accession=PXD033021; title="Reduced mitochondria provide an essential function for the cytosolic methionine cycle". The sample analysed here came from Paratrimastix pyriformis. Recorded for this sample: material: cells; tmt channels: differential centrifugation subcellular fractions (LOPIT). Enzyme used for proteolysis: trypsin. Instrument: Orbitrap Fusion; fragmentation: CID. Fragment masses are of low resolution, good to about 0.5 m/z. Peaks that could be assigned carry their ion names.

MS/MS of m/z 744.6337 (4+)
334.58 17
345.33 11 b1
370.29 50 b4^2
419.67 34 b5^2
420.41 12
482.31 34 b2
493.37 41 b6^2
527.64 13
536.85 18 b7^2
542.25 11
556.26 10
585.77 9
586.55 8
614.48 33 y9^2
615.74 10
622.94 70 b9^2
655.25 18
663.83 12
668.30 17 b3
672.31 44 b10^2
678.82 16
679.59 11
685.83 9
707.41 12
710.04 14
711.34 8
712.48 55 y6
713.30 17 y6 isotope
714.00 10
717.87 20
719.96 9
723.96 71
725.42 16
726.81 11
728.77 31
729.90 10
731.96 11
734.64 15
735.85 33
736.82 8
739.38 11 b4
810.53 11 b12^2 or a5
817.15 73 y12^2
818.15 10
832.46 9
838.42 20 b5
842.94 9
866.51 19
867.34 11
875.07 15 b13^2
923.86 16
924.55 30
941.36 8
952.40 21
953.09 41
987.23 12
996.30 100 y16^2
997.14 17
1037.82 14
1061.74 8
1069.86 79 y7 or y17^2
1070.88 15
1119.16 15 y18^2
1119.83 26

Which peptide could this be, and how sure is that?
(+229.16)-DHWAVM(+15.99)SGDVFEEGTK(+229.16)PNQVVR (prob. 0.99)

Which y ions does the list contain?
y6, y9, y12, y16 and y18.

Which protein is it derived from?
Elongation factor 2 (PAPYR_8680, A0ABQ8UCI6), residues 859 to 880.

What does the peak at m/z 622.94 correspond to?
Peak at m/z 622.94, assigned b9^2: the first 9 residues (DHWAVMSGD), charge 2+.

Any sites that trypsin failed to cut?
Zero.